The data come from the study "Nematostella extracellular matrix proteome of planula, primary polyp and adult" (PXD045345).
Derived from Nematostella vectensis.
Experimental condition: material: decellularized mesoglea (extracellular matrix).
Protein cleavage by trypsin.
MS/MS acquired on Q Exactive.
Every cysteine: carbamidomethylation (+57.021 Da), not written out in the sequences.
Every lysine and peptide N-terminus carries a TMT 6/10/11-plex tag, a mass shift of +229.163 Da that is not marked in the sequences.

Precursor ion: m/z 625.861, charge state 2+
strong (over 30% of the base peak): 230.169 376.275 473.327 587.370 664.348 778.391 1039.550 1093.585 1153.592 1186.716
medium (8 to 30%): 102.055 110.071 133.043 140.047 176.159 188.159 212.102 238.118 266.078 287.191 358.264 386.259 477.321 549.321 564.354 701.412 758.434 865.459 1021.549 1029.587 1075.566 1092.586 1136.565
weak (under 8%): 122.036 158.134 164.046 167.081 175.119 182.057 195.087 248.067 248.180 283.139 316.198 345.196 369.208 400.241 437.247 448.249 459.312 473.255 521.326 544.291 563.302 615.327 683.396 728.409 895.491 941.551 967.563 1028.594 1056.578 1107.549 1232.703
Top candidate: GVYDNPK 99%
PTMs: only the fixed ones
Formula: C51[13C]8H93N11[15N]2O16
Monoisotopic mass: 1249.7072 Da
Cleavages seen: 6 of 6
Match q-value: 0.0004
Protein match: Malectin domain-containing protein (NEMVEDRAFT_v1g179566, A7RLY6)
Protein positions: 175-181
Precursor neutral mass: 1249.707 Da
Order not fixed by the main ion series: none
Assigned peaks: tag ion = 230.17; b1+ = 287.19; a2+ = 358.26; y1+ = 376.28; b2+ = 386.26; y2+ = 473.33; a3+ = 521.33; b3+ = 549.32; y3+ = 587.37; b4+ = 664.35; b5+ = 778.39; y5+ = 865.46